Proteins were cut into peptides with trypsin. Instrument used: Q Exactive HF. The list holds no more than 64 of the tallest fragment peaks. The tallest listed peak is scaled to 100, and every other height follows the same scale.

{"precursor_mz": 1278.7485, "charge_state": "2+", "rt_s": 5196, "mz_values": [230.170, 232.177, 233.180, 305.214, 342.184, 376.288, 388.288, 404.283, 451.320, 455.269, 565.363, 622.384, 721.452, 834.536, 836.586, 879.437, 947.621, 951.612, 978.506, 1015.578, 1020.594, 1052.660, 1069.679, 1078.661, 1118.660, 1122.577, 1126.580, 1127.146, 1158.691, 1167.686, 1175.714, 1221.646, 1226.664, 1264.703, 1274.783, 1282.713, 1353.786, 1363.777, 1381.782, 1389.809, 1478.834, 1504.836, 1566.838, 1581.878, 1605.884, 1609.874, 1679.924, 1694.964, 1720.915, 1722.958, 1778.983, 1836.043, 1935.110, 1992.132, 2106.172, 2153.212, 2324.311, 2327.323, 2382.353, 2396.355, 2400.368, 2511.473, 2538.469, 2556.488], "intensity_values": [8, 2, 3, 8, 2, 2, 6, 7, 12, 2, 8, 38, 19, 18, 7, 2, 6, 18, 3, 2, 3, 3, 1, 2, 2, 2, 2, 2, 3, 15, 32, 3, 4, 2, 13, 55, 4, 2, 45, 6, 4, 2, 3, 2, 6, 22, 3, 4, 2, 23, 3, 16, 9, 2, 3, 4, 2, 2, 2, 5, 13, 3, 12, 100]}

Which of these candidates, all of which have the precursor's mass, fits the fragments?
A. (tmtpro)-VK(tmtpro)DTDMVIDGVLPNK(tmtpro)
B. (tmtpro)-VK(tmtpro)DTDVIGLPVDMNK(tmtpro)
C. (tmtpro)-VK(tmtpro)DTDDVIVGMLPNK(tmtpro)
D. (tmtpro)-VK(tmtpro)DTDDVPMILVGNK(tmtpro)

It is D, (tmtpro)-VK(tmtpro)DTDDVPMILVGNK(tmtpro). Matched b and y ions per candidate: 14 for A, 14 for B, 18 for C and 28 for D.

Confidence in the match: confident, 99%
Labelled peaks: intact tag = 305.214, int(PMI) = 342.184, a_1 = 376.288, b_1 = 404.283, y_1 = 451.320, int(PMIL) = 455.269, y_2 = 565.363, y_3 = 622.384, y_4 = 721.452, y_5 = 834.536, b_2 = 836.586, y_6 = 947.621, b_3 = 951.612, b_4 = 1052.660, y_7 = 1078.661, y_8-NH3 = 1158.691, b_5 = 1167.686, y_8 = 1175.714, b_6-H2O = 1264.703, y_9 = 1274.783, b_6 = 1282.713, a_7 = 1353.786, b_7-H2O = 1363.777, b_7 = 1381.782, y_10 = 1389.809, b_8 = 1478.834, y_11 = 1504.836, a_9 = 1581.878, y_12 = 1605.884, b_9 = 1609.874, a_10 = 1694.964, y_13 = 1720.915, b_10 = 1722.958, b_11 = 1836.043, b_12 = 1935.110, b_13 = 1992.132, b_14 = 2106.172, y_14 = 2153.212, parent = 2556.488